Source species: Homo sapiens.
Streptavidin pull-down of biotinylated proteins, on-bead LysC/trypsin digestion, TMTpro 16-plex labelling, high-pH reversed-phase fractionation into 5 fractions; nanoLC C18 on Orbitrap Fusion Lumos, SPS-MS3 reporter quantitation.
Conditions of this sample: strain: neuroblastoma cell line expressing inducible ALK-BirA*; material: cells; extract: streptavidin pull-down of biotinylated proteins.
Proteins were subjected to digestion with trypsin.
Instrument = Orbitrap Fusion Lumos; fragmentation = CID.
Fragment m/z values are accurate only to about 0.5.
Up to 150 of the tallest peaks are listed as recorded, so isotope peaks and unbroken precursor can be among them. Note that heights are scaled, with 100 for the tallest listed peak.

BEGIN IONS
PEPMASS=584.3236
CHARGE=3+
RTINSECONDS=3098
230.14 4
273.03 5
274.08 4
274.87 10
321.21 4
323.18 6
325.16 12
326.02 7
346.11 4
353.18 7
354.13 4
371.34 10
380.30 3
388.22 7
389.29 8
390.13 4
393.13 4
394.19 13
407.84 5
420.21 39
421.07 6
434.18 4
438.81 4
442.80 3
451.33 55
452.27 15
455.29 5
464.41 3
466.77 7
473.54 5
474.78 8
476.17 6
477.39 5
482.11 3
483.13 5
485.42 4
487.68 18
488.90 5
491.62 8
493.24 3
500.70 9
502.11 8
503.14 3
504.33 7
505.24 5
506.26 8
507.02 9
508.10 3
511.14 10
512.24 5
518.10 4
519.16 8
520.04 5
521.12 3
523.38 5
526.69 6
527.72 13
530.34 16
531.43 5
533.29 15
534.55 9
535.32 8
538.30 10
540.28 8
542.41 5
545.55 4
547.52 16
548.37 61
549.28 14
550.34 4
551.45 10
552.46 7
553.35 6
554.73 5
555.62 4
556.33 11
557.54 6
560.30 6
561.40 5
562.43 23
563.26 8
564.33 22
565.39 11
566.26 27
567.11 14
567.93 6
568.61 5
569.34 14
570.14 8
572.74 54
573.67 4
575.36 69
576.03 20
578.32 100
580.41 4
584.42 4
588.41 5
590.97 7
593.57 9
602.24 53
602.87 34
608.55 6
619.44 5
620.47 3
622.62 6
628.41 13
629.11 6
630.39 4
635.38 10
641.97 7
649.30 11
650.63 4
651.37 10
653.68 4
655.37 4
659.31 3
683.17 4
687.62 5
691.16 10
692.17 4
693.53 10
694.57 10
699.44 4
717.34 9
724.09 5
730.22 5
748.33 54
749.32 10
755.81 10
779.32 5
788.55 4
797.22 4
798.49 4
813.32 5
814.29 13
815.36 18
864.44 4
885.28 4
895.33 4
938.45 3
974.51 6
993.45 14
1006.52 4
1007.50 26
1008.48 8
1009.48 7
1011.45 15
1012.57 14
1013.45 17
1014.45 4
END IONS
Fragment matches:
y3 371.34
y5 635.38
y11^2 602.24
b2 548.37
b2^2 274.87
b3 649.30
b3^2 325.16
b10^2 691.16
b7^2 or b2-H2O 530.34
b9-H3PO4^2 or y11-H2O^2 593.57
parent-H2O^3 578.32
b2 13C 549.28
Assignment: [TMTpro]-RSTSPIIGS[Phospho]PPVR - doubtful
Neutral mass: 1749.949 Da